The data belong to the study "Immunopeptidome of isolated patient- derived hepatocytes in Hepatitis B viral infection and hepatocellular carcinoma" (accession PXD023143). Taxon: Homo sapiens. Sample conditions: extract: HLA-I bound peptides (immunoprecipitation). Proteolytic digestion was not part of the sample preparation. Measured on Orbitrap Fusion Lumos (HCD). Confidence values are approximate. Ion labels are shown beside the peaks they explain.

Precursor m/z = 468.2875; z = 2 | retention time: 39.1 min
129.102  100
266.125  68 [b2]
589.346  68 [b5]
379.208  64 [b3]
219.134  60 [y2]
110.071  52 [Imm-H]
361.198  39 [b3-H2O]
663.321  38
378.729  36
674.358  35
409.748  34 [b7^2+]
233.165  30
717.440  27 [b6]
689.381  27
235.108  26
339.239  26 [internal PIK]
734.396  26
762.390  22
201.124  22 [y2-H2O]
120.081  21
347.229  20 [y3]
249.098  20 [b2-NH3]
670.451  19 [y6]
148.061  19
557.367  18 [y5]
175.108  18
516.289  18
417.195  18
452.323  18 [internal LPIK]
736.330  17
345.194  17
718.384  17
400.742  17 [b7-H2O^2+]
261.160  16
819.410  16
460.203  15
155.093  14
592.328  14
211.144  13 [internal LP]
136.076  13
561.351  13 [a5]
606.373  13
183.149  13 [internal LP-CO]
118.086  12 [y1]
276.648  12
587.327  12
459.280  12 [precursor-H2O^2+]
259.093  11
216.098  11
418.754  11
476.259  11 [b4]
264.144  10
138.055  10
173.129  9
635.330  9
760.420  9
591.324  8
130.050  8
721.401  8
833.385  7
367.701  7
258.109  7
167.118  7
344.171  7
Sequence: HQLPIKTV (0.99)
Modifications: none | Formula: C43H74N12O11 | Calculated monoisotopic mass: 934.5600 Da | Matched intensity: 46% | Residues whose order the peaks leave open: H1-Q2